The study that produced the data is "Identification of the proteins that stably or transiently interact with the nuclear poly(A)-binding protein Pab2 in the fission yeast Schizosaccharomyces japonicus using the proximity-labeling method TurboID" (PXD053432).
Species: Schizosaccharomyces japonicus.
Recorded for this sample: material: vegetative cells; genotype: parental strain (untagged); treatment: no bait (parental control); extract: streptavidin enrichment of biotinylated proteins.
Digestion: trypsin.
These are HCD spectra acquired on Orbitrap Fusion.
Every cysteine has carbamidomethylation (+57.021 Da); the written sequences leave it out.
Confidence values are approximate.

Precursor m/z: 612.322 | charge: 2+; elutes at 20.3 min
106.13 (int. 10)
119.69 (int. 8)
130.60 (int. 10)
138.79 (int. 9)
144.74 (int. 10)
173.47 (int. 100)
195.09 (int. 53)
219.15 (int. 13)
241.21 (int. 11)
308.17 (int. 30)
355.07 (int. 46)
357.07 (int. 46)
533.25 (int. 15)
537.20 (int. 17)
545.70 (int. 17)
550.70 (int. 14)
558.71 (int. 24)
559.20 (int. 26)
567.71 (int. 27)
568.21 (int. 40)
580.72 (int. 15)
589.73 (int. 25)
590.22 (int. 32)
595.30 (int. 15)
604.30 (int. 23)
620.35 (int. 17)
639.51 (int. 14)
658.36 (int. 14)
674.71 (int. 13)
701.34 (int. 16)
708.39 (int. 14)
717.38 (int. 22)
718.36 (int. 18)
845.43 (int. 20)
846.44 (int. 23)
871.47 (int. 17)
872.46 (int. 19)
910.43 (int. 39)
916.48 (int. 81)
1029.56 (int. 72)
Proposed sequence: GHIAQLAEQEK
Conf.: very strong
Could also be: nothing close
PTMs: none
Elemental formula: C52H86N16O18
Share of listed intensity explained: 32%
Bonds covered: 6 of 10
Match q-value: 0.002
Protein match: Ubiquitinated histone-like protein Uhp1 (obr1, B6K0X9)
Protein positions: 72-82
Taxon: Schizosaccharomyces japonicus
Assigned peaks: 916.48 y8 | 1029.56 y9 | 195.09 b2 | 308.17 b3 | 604.30 y5 | 717.38 y6 | 845.43 y7 | 620.35 b6 | 533.25 y4